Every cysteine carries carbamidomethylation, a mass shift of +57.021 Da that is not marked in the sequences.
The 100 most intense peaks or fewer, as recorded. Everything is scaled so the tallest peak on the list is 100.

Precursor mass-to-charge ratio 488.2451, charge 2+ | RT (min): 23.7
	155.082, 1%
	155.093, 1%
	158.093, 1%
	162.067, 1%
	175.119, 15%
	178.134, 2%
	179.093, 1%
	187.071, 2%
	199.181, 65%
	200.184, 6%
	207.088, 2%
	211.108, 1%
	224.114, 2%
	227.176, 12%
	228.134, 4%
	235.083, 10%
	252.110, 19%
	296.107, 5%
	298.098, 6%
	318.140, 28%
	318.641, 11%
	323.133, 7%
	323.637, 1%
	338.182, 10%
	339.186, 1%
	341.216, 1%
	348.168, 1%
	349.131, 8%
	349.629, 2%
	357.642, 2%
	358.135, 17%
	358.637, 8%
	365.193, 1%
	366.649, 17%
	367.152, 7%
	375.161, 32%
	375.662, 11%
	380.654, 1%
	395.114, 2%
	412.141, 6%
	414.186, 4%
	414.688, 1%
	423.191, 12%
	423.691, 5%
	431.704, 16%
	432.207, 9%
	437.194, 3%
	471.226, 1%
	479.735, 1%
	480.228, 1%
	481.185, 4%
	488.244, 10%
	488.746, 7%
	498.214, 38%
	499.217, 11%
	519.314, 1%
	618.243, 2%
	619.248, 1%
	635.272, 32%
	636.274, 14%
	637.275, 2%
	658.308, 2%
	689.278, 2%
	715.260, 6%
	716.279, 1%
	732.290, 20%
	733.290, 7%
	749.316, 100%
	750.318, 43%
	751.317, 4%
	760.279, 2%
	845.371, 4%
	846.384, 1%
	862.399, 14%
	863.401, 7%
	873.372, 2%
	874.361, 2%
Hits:
- LINHCYR (prob. 99%)
Mods: only the fixed ones | Chemical formula: C42H66N14O11S | Calculated mass: 974.4756 Da | Precursor error: +0.0 ppm | Matched intensity: 86% | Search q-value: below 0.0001 | From protein: DNA-directed RNA polymerase subunit beta' (rpoC, Q9HWC9) | Measured neutral mass: 974.476 Da | Order not fixed by the main ion series: none
Annotation: y1 = 175.119 | y2 = 338.182 | y3 = 498.214 | y4 = 635.272 | y4 2+ = 318.140 | y5 = 749.316 | y5 2+ = 375.161 | y6 = 862.399 | y6 2+ = 431.704 | b2 = 227.176 | b3 = 341.216 | y1-NH3 = 158.093 | y3-NH3 = 481.185 | y4-NH3 = 618.243 | y5-NH3 = 732.290 | y5-NH3 2+ = 366.649 | y6-NH3 = 845.371 | y6-NH3 2+ = 423.191 | a2 = 199.181 | p-NH3 2+ = 479.735 | p 2+ = 488.244 | int(NH-CO) = 224.114 | int(IN) = 228.134 | int(NH) = 252.110 | int(HC) = 298.098 | int(INH) = 365.193 | int(NHC) = 412.141 | a2 isotope = 200.184 | y4 2+ isotope = 318.641 | y2 isotope = 339.186 | y5-NH3 2+ isotope = 367.152 | y5 2+ isotope = 375.662 | y6-NH3 2+ isotope = 423.691 | y6 2+ isotope = 432.207 | p 2+ isotope = 488.746 | y3 isotope = 499.217 | y4-NH3 isotope = 619.248 | y4 isotope = 636.274 | y4 2nd isotope = 637.275 | y5-NH3 isotope = 733.290 | y5 isotope = 750.318 | y5 2nd isotope = 751.317 | y6 isotope = 863.401

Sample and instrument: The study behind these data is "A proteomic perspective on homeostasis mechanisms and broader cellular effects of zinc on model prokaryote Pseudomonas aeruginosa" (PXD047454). Taxon: Pseudomonas aeruginosa PAO1. Cell pellets lysed in HEPES/SDS, benzonase, DTT/iodoacetamide, magnetic bead (SP3-like) clean-up, trypsin digestion; C18 nanoLC 240-min gradient on Q Exactive, DDA top10 and DIA 24 m/z windows. Recorded for this sample: material: cells; medium: M9 minimal medium; time: 16 h (mid-log phase). Protease for the digest: trypsin. Instrument = Q Exactive.